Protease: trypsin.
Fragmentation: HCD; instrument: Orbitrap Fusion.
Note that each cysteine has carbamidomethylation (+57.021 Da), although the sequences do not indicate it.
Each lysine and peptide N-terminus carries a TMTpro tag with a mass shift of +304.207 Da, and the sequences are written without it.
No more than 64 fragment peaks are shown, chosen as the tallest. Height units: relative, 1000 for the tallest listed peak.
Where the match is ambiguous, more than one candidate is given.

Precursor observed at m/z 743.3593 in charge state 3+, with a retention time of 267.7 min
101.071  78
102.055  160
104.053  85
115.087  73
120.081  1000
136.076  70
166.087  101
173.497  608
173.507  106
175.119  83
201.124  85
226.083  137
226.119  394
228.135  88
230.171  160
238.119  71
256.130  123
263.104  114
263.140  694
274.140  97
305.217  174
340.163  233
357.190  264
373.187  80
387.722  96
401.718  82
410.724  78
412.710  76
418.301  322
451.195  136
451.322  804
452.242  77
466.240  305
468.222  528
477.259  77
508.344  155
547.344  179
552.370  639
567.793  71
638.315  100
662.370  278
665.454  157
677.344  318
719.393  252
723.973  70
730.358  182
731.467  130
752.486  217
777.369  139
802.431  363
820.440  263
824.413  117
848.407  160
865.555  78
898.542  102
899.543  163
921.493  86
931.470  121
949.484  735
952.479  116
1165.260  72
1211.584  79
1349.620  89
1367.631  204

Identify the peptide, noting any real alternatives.
LEDGTEFDSSLPQNQPF [high, 99%]

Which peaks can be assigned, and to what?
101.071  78 [Q immonium]
102.055  160 [E immonium]
104.053  85 [?]
115.087  73 [?]
120.081  1000 [F immonium]
136.076  70 [?]
166.087  101 [y1]
173.497  608 [?]
173.507  106 [?]
175.119  83 [?]
201.124  85 [?]
226.083  137 [?]
226.119  394 [?]
228.135  88 [?]
230.171  160 [?]
238.119  71 [?]
256.130  123 [?]
263.104  114 [?]
263.140  694 [y2]
274.140  97 [?]
305.217  174 [intact tag]
340.163  233 [internal PQN]
357.190  264 [?]
373.187  80 [y3-18]
387.722  96 [?]
401.718  82 [?]
410.724  78 [?]
412.710  76 [?]
418.301  322 [b1]
451.195  136 [?]
451.322  804 [?]
452.242  77 [?]
466.240  305 [?]
468.222  528 [internal PQNQ]
477.259  77 [?]
508.344  155 [?]
547.344  179 [b2]
552.370  639 [?]
567.793  71 [?]
638.315  100 [?]
662.370  278 [b3]
665.454  157 [?]
677.344  318 [?]
719.393  252 [b4]
723.973  70 [?]
730.358  182 [y6]
731.467  130 [?]
752.486  217 [?]
777.369  139 [?]
802.431  363 [b5-18]
820.440  263 [b5]
824.413  117 [?]
848.407  160 [?]
865.555  78 [?]
898.542  102 [?]
899.543  163 [?]
921.493  86 [a6]
931.470  121 [b6-18]
949.484  735 [b6]
952.479  116 [?]
1165.260  72 [?]
1211.584  79 [b8]
1349.620  89 [?]
1367.631  204 [b10-18]

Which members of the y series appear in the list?
y1, y2 and y6.